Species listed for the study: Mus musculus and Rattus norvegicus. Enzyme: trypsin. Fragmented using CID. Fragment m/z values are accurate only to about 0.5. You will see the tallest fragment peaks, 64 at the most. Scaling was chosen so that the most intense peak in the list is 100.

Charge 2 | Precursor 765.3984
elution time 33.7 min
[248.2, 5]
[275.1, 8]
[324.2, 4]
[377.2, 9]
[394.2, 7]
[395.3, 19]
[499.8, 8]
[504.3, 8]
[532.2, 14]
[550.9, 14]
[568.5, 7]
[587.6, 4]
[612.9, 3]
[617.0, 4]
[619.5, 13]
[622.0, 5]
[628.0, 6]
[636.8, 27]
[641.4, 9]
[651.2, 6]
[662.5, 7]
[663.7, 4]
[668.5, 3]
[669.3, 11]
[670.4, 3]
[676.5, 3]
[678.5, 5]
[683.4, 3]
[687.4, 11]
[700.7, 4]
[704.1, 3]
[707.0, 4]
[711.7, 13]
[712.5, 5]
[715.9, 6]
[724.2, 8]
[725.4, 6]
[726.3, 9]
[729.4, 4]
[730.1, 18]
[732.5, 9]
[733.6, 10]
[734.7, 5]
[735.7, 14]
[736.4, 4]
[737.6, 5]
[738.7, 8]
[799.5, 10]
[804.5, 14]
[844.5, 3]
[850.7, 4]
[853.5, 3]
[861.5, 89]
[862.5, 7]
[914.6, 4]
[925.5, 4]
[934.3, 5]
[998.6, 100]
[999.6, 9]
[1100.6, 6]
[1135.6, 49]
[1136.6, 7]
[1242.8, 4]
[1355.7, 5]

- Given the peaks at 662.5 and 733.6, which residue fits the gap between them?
  Observed difference: 71.1. Matching residue: alanine (A). Residue mass: 71.0.

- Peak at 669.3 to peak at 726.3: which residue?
  Peak-to-peak difference 57.0; matches glycine (G), residue mass 57.0.

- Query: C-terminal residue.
  Arginine, R.

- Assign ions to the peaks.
  b3-H2O (377.2) | b3 (395.3) | y10^2 (499.8) | a4 (504.3) | b4 (532.2) | y11^2 (568.5) | y12^2 (636.8) | a5 (641.4) | y6 (662.5) | b5 (669.3) | b5 isotope (670.4) | b6 (726.3) | y13^2 (730.1) | y7 (733.6) | y7 isotope (734.7) | y8 (804.5) | y9-NH3 (844.5) | y9 (861.5) | y9 isotope (862.5) | b9 (925.5) | y10 (998.6) | y10 isotope (999.6) | y11 (1135.6) | y11 isotope (1136.6) | b13 (1355.7)

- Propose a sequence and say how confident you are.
  AWHHHGAAGGFLLR, near certain

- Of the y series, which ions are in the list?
  y6, y7, y8, y9, y10, y11, y12 and y13.

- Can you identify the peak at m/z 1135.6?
  The ion y11 gives the peak at m/z 1135.6; it corresponds to the last 11 residues (HHGAAGGFLLR), charge 1+.

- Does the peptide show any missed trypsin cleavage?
  No, none.